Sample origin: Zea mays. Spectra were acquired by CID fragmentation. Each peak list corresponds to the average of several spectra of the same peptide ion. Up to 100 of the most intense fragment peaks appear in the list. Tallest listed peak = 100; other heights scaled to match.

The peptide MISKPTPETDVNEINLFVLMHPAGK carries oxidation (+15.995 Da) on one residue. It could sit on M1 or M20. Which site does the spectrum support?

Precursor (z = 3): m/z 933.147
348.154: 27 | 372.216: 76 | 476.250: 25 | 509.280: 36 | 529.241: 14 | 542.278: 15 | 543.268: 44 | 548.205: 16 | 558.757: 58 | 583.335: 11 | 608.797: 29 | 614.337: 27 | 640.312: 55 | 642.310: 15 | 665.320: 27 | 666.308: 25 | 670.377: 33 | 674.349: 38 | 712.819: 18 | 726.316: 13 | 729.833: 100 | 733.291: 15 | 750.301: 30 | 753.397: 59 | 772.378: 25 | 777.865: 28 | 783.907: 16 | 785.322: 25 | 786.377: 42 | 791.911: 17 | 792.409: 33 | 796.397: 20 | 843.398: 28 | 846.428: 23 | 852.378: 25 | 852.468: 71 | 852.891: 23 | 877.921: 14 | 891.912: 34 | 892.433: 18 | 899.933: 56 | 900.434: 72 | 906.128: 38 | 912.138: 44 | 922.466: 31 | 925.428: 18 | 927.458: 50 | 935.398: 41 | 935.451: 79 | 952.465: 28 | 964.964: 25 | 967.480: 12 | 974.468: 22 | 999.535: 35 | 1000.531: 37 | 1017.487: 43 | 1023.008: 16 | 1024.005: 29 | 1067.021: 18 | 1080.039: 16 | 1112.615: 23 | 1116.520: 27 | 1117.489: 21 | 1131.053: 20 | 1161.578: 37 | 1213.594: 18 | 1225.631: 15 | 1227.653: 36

Position of the modification: M1. Written out: M[+15.9949]ISKPTPETDVNEINLFVLMHPAGK. With the modification on M1 there is a fit to b13++ at 729.833, y8+ at 852.468 and b8+ at 900.434; with it on M20 there is not.

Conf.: 0.99
Peak labels: 348.15 is b3+, 372.22 is y4+, 476.25 is b4+, 509.28 is y5+, 558.76 is b10++, 640.31 is y6+, 665.32 is b12++, 670.38 is y12++, 674.35 is b6+, 729.83 is b13++, 753.40 is y7+, 777.87 is b14-NH3++, 786.38 is b14++, 791.91 is y14++, 843.40 is b15++, 846.43 is y23+++, 852.47 is y8+, 899.93 is b16++, 900.43 is b8+, 927.46 is parent-NH3+++, 964.96 is b17-NH3++, 999.54 is y9+, 1000.53 is y9+ 13C, 1023.01 is b18++, 1112.62 is y10+, 1116.52 is b10+, 1161.58 is y21++, 1213.59 is b21++, 1225.63 is y22++